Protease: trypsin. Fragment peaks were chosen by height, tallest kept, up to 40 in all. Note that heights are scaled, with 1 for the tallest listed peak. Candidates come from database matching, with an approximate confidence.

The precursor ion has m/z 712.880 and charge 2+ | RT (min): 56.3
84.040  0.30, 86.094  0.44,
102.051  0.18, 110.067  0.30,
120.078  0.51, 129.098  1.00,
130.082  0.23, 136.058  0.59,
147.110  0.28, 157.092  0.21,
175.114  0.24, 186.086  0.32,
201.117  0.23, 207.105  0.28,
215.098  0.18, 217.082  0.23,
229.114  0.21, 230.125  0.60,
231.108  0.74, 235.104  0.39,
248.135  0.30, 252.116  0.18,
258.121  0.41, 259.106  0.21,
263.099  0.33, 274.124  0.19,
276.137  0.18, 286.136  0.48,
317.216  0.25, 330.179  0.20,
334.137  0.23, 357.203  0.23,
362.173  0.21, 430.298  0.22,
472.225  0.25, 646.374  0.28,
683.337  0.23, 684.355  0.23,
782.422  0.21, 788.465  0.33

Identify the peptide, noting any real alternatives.
QFVDFAASELGIK
Certainty: confident

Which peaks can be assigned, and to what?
{"86.094": "imm L/I", "120.078": "imm F", "129.098": "y1-H2O", "130.082": "y1-NH3", "147.110": "y1", "248.135": "a2", "258.121": "b2-H2O", "259.106": "b2-NH3", "276.137": "b2", "317.216": "y3", "334.137": "internal DFA", "357.203": "b3-H2O", "362.173": "internal FVD", "430.298": "y4", "472.225": "b4-H2O", "646.374": "y6", "788.465": "y8"}

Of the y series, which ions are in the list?
y1, y3, y4, y6 and y8.

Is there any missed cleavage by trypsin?
There are none.

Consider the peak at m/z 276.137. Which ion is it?
The peak at m/z 276.137 is assigned to b2, which represents the first 2 residues (QF), charge 1+.